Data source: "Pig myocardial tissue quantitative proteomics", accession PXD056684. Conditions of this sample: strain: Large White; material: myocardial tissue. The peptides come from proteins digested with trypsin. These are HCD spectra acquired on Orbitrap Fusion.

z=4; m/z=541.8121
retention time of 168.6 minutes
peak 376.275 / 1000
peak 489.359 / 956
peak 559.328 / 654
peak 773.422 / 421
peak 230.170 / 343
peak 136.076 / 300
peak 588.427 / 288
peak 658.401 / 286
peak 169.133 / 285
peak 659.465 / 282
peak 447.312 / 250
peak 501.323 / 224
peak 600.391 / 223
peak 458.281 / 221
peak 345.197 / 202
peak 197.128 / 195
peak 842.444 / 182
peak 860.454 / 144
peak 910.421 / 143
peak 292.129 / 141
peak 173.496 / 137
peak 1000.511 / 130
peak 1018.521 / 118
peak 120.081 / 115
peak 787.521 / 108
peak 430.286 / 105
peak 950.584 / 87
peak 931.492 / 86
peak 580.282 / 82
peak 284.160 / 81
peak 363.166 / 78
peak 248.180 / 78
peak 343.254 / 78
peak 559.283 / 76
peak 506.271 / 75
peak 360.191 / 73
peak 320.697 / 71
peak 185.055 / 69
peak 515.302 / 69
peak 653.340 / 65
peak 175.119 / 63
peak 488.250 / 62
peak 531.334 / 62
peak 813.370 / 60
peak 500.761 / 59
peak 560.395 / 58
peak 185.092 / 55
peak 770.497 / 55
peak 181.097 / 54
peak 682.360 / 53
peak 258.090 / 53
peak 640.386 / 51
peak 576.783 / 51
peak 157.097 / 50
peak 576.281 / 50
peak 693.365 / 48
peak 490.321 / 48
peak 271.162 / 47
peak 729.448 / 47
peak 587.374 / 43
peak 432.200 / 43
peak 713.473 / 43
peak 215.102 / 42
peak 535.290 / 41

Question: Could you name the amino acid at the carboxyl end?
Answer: Lysine (K).

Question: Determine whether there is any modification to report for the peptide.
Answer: Yes - a TMT 6/10/11-plex tag on the N-terminus and a TMT 6/10/11-plex tag on K16.

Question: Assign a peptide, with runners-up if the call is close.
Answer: [+229.1629]-DLTVDSASPVYQAVIK[+229.1629]
Conf.: 99%

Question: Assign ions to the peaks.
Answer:
136.076: Imm-Y
157.097: internal-SP-CO
169.133: internal-PV-CO
185.092: internal-SP
197.128: internal-PV
215.102: internal-VD
230.170: intact tag
284.160: internal-SPV
292.129: internal-YQ
345.197: b1
360.191: internal-PVY
363.166: internal-YQA
376.275: y1
430.286: a2
458.281: b2
488.250: internal-PVYQ
489.359: y2
531.334: a3
559.283: internal-PVYQA
559.328: b3
588.427: y3
640.386: b4-H2O
658.401: b4
659.465: y4
770.497: y5-NH3
773.422: b5
787.521: y5
842.444: b6-H2O
860.454: b6
931.492: b7
950.584: y6
1000.511: b8-H2O
1018.521: b8

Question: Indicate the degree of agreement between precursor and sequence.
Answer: m/z calculated: 541.8121. Resulting error: 0.0 ppm.

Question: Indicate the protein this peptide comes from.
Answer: LIM domain binding 3 (LDB3, A0A8D1NJ73), residues 304 to 319 (not unique: other genes encoding it, 10).

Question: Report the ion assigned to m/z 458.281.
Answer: Ion b2 is the peak at m/z 458.281: the first 2 residues (DL), charge 1+.

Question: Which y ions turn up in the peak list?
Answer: y1, y2, y3, y4, y5 and y6.